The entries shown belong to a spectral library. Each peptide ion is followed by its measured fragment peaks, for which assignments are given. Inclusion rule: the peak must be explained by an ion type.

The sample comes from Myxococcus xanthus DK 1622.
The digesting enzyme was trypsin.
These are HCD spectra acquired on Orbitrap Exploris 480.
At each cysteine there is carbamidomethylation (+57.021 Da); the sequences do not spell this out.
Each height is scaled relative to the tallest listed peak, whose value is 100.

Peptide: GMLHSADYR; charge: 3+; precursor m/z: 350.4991
251.151 = 93 int. LH
321.157 = 9 y2-NH3
338.183 = 100 y2
365.668 = 16 y6-H2O++
374.673 = 45 y6++
382.191 = 3 int. MLH
411.163 = 11 int. HSAD
422.211 = 11 y7-H2O++
431.215 = 25 y7++
453.210 = 10 y3
506.238 = 3 y4-H2O
524.248 = 19 y4
593.268 = 5 y5-H2O
611.279 = 69 y5
748.339 = 9 y6
Confidence: secure, 99%

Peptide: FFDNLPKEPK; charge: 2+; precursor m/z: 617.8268
267.149 = 100 a2
295.144 = 22 b2
343.159 = 6 int. DNL
355.198 = 42 y3-H2O
373.211 = 6 y3
377.147 = 10 int. FDN
410.173 = 15 b3
470.758 = 12 y8++
490.232 = 7 int. FDNL
524.214 = 11 b4
544.294 = 22 y9++
598.357 = 93 y5
609.310 = 21 prec-NH3++
637.299 = 17 b5
711.442 = 11 y6
825.485 = 20 y7
923.487 = 13 y8-NH3
940.510 = 68 y8
991.491 = 23 b8
1087.577 = 11 y9
Confidence: secure, 99%

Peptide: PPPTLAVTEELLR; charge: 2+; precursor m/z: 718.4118
294.182 = 2 int. PTL-H2O
296.161 = 1 int. PPT
312.192 = 1 int. PTL
383.229 = 2 int. PTLA
393.212 = 1 b4
401.287 = 2 y3
409.244 = 1 int. PPTL
480.282 = 1 int. PPTLA
506.298 = 2 b5
530.330 = 2 y4
577.333 = 1 b6
621.359 = 13 y11++
659.370 = 2 y5
660.881 = 3 y12-H2O++
669.885 = 100 y12++
676.408 = 1 b7
709.408 = 3 prec-H2O++
760.419 = 8 y6
859.487 = 7 y7
930.525 = 11 y8
1043.609 = 7 y9
1144.656 = 5 y10
1241.711 = 33 y11
1338.763 = 5 y12
Confidence: secure, 99%